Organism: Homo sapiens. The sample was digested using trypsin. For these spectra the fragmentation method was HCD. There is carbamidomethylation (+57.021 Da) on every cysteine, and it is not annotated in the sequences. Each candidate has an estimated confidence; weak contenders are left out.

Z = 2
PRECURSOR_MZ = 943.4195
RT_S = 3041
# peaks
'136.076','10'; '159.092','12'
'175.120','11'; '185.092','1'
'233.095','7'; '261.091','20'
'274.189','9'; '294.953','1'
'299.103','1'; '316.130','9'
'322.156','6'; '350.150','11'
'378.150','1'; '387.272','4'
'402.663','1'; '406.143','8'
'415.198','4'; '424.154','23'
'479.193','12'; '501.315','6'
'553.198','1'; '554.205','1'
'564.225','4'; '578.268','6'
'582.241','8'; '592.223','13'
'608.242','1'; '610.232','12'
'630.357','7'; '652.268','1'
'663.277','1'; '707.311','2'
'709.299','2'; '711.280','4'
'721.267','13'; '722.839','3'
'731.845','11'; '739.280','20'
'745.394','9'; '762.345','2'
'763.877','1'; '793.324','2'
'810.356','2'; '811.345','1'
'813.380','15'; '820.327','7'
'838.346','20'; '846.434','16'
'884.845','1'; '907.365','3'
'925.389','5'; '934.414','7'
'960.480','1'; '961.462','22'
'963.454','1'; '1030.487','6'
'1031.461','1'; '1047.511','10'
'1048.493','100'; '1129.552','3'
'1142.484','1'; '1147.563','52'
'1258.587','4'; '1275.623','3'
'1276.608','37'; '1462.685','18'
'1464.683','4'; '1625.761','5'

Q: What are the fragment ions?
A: 1048.49 [y9], 1147.56 [y10], 1276.61 [y11], 424.15 [b3], 961.46 [y8], 261.09 [b2], 838.35 [b6], 739.28 [b5], 1462.69 [y12], 846.43 [y7], 813.38 [y13 2+], 592.22 [b4-H2O], 721.27 [b5-H2O], 479.19 [internal YWE], 610.23 [b4], 159.09 [immonium W], 731.85 [y12 2+], 350.15 [internal YW], 175.12 [y1], 136.08 [immonium Y], 274.19 [y2], 316.13 [internal WE], 745.39 [y6], 406.14 [b3-H2O], 582.24 [a4], 233.10 [a2], 934.41 [precursor-H2O 2+], 820.33 [b6-H2O], 630.36 [y5], 501.32 [y4], 322.16 [internal YW-CO], 1030.49 [y9-H2O], 925.39 [b7], 1625.76 [y13], 1258.59 [y11-H2O], 711.28 [a5], 387.27 [y3], 415.20 [internal WEV], 1129.55 [y10-H2O], 722.84 [y12-H2O 2+], 907.37 [b7-H2O], 810.36 [a6], 1031.46 [y9-NH3]

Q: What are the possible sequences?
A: EMYWEVSDTDQ(deam)NLVR (confidence 95%)

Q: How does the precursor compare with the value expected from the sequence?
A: By calculation the m/z is 943.4173, which means an error of +2.4 ppm.

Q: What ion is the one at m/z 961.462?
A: mz=961.462; ion=y8; description=the last 8 residues (DTDQNLVR), charge 1+

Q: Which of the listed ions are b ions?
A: b2, b3, b4, b5, b6 and b7.